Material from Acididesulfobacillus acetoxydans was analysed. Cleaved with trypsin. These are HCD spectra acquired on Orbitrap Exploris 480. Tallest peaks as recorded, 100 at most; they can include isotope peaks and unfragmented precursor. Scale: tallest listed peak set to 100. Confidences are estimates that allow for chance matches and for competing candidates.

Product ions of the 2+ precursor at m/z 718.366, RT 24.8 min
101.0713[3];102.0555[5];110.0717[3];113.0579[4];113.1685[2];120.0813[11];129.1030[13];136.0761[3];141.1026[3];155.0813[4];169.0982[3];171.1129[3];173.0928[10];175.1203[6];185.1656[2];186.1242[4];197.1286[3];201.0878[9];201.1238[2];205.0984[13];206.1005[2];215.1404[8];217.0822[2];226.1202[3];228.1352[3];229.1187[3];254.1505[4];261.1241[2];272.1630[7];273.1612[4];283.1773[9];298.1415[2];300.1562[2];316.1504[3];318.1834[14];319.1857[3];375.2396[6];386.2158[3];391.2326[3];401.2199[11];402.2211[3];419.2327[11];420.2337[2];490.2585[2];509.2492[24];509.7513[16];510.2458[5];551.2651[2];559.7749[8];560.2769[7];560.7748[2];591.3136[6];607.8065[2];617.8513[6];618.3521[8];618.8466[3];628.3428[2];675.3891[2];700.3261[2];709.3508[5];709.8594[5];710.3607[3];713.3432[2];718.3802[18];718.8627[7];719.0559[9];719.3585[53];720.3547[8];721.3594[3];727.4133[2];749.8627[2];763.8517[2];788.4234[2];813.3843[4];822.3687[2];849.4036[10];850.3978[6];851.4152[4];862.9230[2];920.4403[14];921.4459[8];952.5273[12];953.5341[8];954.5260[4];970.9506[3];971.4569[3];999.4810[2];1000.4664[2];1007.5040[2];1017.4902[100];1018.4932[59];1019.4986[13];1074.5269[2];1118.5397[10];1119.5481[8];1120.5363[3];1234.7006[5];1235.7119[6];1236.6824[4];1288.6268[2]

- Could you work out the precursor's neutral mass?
  1434.717 Da. Working: subtract the proton mass 1.00728 from the m/z, then multiply by 2.

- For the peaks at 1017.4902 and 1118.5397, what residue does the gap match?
  The difference is 101.0495, which corresponds to threonine (T), residue mass 101.0477.

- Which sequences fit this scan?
  FGLTPAEETDLSR (90%)

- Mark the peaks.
  y1	175.12
y3	375.24
y5	591.31
y7	849.40
y8	920.44
y9	1017.49
y9++	509.25
y10	1118.54
y10++	559.77
b2	205.10
b3	318.18
b4	419.23
y9-H2O	999.48
y9-NH3	1000.47
y10-NH3++	551.27
y11-NH3++	607.81
b4-H2O	401.22
precursor-H2O++	709.35
int. PA-CO	141.10
int. PA	169.10
int. GL	171.11
int. LT-H2O	197.13
int. LS	201.12
int. LT	215.14
int. TD	217.08
int. DL	229.12
int. GLT-H2O	254.15
int. GLT	272.16
int. PAE	298.14
int. DLS	316.15
Imm-E	102.06
Imm-F	120.08
b2 M+1	206.10
b3 M+1	319.19
b4-H2O M+1	402.22
b4 M+1	420.23
y9++ M+1	509.75
y10++ M+1	560.28
y10++ M+2	560.77
y8 M+1	921.45
y9 M+1	1018.49
y9 M+2	1019.50
y10 M+1	1119.55
Further peaks fit a co-eluting peptide: AETDVVTISHHHFDHDAVQVLPGKPQVIEGPGR (5+), giving b2 201.09, y4 386.22, y6 628.34, y7 727.41, y9 952.53, y12 1234.70